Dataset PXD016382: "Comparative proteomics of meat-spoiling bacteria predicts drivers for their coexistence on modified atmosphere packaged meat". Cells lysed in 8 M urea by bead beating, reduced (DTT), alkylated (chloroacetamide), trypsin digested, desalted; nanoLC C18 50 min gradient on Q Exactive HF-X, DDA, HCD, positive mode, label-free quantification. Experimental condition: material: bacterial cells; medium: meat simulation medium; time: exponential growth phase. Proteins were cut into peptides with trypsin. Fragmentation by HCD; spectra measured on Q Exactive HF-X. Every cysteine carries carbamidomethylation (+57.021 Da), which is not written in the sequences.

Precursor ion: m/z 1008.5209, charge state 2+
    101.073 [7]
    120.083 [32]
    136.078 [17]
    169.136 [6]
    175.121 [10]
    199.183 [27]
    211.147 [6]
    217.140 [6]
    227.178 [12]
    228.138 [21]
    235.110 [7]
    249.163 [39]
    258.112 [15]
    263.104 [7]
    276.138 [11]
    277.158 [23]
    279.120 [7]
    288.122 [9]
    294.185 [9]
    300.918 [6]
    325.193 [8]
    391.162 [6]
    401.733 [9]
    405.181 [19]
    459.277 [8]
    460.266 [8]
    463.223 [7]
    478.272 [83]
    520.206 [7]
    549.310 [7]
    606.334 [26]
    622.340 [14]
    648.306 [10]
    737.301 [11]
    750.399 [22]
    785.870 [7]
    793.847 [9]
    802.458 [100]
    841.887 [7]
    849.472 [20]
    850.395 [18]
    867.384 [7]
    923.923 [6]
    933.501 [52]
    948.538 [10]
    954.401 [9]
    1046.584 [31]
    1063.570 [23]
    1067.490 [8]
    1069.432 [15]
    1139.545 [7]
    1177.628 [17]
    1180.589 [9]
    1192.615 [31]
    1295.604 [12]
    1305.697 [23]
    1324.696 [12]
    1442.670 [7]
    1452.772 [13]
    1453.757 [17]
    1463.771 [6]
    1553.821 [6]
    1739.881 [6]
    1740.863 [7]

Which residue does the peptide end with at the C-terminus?
R (arginine).

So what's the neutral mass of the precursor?
Taking the proton mass 1.00728 off the m/z and then multiplying by 2 gives 2015.027 Da.

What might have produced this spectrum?
YIADTFLEDVVQYNAVR, probability 99%

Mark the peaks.
101.073 [Q immonium] | 120.083 [F immonium] | 136.078 [Y immonium] | 175.121 [y1] | 249.163 [a2] | 277.158 [b2] | 288.122 [int. ADT] | 459.277 [y4] | 463.223 [b4] | 622.340 [y5] | 750.399 [y6] | 849.472 [y7] | 948.538 [y8] | 1063.570 [y9] | 1192.615 [y10] | 1305.697 [y11] | 1452.772 [y12] | 1553.821 [y13] | 1739.881 [y15]

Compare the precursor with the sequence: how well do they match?
The computed m/z is 1008.5073; the error is therefore +13.5 ppm.

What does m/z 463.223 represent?
m/z 463.223 is identified as b4, representing the first 4 residues (YIAD), charge 1+.

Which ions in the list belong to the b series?
b2 and b4.